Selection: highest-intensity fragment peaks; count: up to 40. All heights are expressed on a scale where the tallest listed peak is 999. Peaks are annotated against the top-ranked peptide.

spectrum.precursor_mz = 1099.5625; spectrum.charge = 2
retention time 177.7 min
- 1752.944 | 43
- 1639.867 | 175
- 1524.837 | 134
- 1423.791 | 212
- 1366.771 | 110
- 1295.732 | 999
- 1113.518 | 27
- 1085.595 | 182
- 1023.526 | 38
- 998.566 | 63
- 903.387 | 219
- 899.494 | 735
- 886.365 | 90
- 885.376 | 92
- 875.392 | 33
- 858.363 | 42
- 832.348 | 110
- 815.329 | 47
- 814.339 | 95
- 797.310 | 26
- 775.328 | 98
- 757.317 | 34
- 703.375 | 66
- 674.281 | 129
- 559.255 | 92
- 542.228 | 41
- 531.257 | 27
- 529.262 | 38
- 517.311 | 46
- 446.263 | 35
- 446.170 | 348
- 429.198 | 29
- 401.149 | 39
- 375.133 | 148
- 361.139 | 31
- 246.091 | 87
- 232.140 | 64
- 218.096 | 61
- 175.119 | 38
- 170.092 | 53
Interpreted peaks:
m/z 175.119: y1
m/z 232.140: y2
m/z 517.311: y5
m/z 703.375: y7
m/z 899.494: y9
m/z 998.566: y10
m/z 1085.595: y11
m/z 1295.732: y13
m/z 1366.771: y14
m/z 1423.791: y15
m/z 1524.837: y16
m/z 1639.867: y17
m/z 1752.944: y18
m/z 246.091: b2
m/z 375.133: b3
m/z 446.170: b4
m/z 559.255: b5
m/z 674.281: b6
m/z 775.328: b7
m/z 832.348: b8
m/z 903.387: b9
m/z 1113.518: b11
m/z 757.317: b7-H2O
m/z 814.339: b8-H2O
m/z 885.376: b9-H2O
m/z 218.096: a2
m/z 531.257: a5
m/z 875.392: a9
m/z 429.198: int. EALD
Putative peptide: (+57.02)-GMEALDTGAPISVPVGEATLGR
Confidence: 50%
Other contenders: GM(+57.02)EALDTGAPISVPVGEATLGR 15%
The doubt is over which residue is modified.
Precursor neutral mass: 2197.110 Da

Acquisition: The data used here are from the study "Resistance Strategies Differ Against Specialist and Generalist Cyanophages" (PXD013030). Conditions of this sample: organism: Synechococcus; treatment: cyanophage infection. Enzyme used for proteolysis: trypsin. MS/MS on Q Exactive, fragmentation by HCD.